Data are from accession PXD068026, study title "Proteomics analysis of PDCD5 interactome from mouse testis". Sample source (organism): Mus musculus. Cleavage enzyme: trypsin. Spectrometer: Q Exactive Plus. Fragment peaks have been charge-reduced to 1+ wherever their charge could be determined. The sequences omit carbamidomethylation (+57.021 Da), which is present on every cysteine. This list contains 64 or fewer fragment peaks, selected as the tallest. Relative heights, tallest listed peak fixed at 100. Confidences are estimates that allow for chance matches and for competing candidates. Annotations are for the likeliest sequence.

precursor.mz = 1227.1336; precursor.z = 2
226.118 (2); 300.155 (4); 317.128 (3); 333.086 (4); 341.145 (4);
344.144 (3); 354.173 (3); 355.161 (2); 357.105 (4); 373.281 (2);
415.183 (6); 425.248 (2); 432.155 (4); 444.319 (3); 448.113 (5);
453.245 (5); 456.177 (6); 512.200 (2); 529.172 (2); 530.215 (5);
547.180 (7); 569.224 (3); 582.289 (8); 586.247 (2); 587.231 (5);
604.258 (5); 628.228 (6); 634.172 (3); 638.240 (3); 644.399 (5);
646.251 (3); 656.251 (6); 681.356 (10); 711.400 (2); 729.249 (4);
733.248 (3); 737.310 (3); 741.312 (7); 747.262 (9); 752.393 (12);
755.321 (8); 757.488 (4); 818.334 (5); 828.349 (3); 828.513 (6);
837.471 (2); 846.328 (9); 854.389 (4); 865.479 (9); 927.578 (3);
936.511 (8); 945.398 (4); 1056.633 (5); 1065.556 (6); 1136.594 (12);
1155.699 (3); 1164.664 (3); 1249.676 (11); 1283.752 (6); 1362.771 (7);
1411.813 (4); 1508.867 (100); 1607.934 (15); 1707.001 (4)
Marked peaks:
373.281,y3 +LIK
444.319,y4 +A
644.399,y6 +AE
757.488,y7 +L
828.513,y8 +A
927.578,y9 +V
1056.633,y10 +E
1155.699,y11 +V
1283.752,y13 +GA
1411.813,y15 +GA
1508.867,y16 +P
1607.934,y17 +V
1707.001,y18 +V
300.155,b3 +N[Deamidated]AI
415.183,b4 +D
530.215,b5 +D
587.231,b6 +G
747.262,b7 +C
846.328,b8 +V
945.398,b9 +V
512.200,b5-H2O
569.224,b6-H2O
729.249,b7-H2O
818.334,a8
226.118,PGA internal
317.128,GCV internal
333.086,DGC internal
344.144,IDD internal
432.155,DGCV internal
448.113,DDGC internal
453.245,PGAGAV internal
Candidate sequences:
  N[Deamidated]AIDDGCVVPGAGAVEVALAEALIK 98%
Molecular formula: C106H177N27O37S
Calculated mass: 2452.2519 Da
Mass error: +0.3 ppm
Bond coverage: 17 of 24
Source protein: T-complex protein 1 subunit zeta (Cct6a, P80317)
Residues: 400-424
Taxon: Mus musculus
Order not fixed by the main ion series: N1-I3, G11-A12, G13-A14, A20-E21, L23-K25